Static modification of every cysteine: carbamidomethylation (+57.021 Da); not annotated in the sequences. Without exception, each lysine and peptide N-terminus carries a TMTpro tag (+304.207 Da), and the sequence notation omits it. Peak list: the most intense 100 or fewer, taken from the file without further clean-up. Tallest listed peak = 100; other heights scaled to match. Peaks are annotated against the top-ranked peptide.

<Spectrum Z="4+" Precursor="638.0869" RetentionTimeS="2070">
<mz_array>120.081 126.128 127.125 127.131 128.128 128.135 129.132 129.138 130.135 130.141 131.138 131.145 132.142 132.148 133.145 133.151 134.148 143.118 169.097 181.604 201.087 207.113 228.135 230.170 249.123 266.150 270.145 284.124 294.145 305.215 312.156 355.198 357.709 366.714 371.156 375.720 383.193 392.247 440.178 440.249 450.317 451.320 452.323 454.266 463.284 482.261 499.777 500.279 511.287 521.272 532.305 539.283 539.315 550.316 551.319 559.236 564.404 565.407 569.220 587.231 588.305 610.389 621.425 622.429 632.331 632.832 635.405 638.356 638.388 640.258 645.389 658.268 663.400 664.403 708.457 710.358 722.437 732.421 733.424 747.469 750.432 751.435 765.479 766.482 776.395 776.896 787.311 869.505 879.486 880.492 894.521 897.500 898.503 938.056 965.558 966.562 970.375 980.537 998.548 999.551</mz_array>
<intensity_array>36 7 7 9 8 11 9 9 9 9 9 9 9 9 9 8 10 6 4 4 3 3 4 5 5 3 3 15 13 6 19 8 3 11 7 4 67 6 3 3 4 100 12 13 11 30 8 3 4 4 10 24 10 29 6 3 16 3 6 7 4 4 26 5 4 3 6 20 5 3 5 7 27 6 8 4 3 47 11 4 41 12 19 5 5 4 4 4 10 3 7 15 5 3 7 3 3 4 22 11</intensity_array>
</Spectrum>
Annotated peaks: 451.320 y(1), 564.404 y(2), 621.425 y(3), 708.457 y(4), 765.479 y(5), 894.521 y(6), 965.558 y(7), 776.395 y(13)²⁺, 392.247 b(1), 463.284 b(2), 550.316 b(3), 663.400 b(4), 750.432 b(5), 897.500 b(6), 998.548 b(7), 747.469 y(5)-H2O, 532.305 b(3)-H2O, 645.389 b(4)-H2O, 732.421 b(5)-H2O, 879.486 b(6)-H2O, 980.537 b(7)-H2O, 635.405 a(4), 722.437 a(5), 869.505 a(6), 169.097 int PA, 201.087 int EA, 249.123 int FT, 270.145 int TPA, 284.124 int PAD, 371.156 int PADS, 587.231 int PADSSE, 120.081 Imm-F, 305.215 tag ion, 126.128 reporter, 127.125 reporter, 127.131 reporter, 128.128 reporter, 128.135 reporter, 129.132 reporter, 129.138 reporter, 130.135 reporter, 130.141 reporter, 131.138 reporter, 131.145 reporter, 132.142 reporter, 132.148 reporter, 133.145 reporter, 133.151 reporter, 134.148 reporter, 452.323 y(1)+i, 551.319 b(3)+i, 565.407 y(2)+i, 622.429 y(3)+i, 664.403 b(4)+i, 733.424 b(5)-H2O+i, 751.435 b(5)+i, 766.482 y(5)+i, 776.896 y(13)²⁺+i, 880.492 b(6)-H2O+i, 898.503 b(6)+i, 966.562 y(7)+i, 999.551 b(7)+i
Proposed sequence: SASLSFTPADSSEAEGSGIK - secure
Theoretical neutral mass: 2548.3154 Da
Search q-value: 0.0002
Organism: Mus musculus
Observed mass: 2548.318 Da

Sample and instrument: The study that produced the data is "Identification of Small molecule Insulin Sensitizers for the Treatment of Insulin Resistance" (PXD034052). Organism of origin: Mus musculus. Sample details: multiplex: pooled TMTpro-16plex channels of mixed experimental conditions. Peptides were produced with trypsin as the protease. Fragmentation was carried out by HCD, with Orbitrap Eclipse as the instrument.